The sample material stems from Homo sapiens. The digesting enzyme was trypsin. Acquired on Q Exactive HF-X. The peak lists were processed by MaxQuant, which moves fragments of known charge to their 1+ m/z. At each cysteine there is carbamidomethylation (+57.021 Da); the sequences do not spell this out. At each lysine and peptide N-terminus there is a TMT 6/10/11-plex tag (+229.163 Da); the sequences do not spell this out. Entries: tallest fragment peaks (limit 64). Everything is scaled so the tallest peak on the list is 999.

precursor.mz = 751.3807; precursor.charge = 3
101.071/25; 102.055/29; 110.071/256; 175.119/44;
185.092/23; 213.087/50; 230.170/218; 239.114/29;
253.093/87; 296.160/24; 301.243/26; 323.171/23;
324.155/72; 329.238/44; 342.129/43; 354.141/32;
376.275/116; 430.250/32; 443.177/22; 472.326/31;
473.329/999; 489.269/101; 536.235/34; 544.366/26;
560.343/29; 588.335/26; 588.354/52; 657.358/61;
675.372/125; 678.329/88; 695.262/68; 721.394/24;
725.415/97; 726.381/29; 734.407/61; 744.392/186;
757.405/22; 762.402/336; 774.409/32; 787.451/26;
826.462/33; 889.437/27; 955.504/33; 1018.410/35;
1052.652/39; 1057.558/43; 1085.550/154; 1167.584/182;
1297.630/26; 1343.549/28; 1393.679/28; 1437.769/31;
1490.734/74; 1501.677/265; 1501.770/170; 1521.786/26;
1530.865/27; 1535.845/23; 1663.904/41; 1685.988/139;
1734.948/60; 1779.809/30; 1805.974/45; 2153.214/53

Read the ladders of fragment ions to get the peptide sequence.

The neutral mass of the precursor (m/z 751.3807, 3+) is 2251.120 Da.

y series (read from the C-terminus; start 19.018, water plus a proton):
y1 376.275: +357.257 = K(+229.16)
y2 473.329: +97.054 = P
y3 588.354: +115.025 = D
y4 725.415: +137.061 = H
y5 826.462: +101.047 = T
y6 955.504: +129.042 = E
y8 1167.584: +212.080 = a gap that could be D + P
y10 1393.679: +226.095 = a gap that could be E + P
y11 1490.734: +97.055 = P
Whole peptide (MH+) minus the last y ion: 761.39 = a gap that this step does not resolve

b ions read from the N-terminal end; the starting point is a proton (1.007):
b1 329.238: +328.231 = V with the terminal +229.16
b2 489.269: +160.031 = C(+57.02)
b3 588.335: +99.066 = V
b4 675.372: +87.037 = S
b5 762.402: +87.030 = S
b ion 1085.550: +323.148 = a gap that could be H + W
b ion 1297.630: +212.080 = a gap that could be D + P
b ion 1779.809: +482.179 = a gap that this step does not resolve
Between the last b ion and the whole peptide (MH+ - H2O): 454.31 = a gap that could be K(+229.16) + P

Partial sequence: VCVSSP[226.095 Da][212.080 Da]ETHDPK.

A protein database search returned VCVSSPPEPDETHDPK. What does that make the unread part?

226.095 = PE (calculated 226.095)
212.080 = PD (calculated 212.080)
The peptide's calculated mass is 2251.120 Da.

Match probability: 0.99
Peaks accounted for:
- y2, 473.329
- b5, 762.402
- immonium H, 110.071
- intact tag, 230.170
- b5-H2O, 744.392
- y8, 1167.584
- b8, 1085.550
- b4, 675.372
- y1, 376.275
- b2, 489.269
- y4, 725.415
- internal HD, 253.093
- y11, 1490.734
- internal PPE, 324.155
- internal PDETHD, 695.262
- a5, 734.407
- b4-H2O, 657.358
- y3, 588.354
- internal PD, 213.087
- b1, 329.238
- internal EPD, 342.129
- a8, 1057.558
- internal PPEPD, 536.235
- y6, 955.504
- y5, 826.462
- internal THD, 354.141
- b14, 1779.809
- internal TH, 239.114
- a3, 560.343
- immonium E, 102.055
- y10, 1393.679
- a1, 301.243
- b10, 1297.630
- b3, 588.335
- internal SP, 185.092
- internal PDET, 443.177